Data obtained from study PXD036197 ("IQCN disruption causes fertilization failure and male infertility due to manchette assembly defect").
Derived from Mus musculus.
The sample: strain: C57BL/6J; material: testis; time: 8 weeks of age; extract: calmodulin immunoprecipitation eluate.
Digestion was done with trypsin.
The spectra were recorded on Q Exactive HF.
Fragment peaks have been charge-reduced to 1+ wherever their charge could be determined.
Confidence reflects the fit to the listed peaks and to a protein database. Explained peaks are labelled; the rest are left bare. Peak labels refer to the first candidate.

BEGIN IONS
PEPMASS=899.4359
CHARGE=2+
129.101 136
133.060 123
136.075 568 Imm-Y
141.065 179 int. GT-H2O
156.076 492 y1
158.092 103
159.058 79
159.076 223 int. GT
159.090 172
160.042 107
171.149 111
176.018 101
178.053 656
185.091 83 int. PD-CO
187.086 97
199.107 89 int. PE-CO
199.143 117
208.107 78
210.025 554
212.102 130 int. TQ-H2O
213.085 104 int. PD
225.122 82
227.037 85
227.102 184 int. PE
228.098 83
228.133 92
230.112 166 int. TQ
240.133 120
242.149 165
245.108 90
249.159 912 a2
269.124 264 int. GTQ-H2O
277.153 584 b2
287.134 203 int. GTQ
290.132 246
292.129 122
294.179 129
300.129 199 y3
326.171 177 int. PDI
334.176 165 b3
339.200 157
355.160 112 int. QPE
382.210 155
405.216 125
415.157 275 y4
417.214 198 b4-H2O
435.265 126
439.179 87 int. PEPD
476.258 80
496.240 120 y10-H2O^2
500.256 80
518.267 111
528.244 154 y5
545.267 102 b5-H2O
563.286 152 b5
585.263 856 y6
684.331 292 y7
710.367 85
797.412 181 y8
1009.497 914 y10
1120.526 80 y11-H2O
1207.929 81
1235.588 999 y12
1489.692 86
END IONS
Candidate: YLGTQPEPDIVGLDSGH
Certainty: firm, 99%
Modified residues: none; Molecular formula: C79H120N20O28; Monoisotopic mass: 1796.8581 Da; Precursor error: -0.5 ppm; Share of listed intensity explained: 66%; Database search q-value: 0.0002; Protein match: Thiosulfate sulfurtransferase (Tst, P52196); Protein positions: 188-204; Taxon: Mus musculus; Specificity: one end was not made by the enzyme; Order taken from the database: Y1-L2, T4-Q5, P6-E7, P8-D9, S15-G16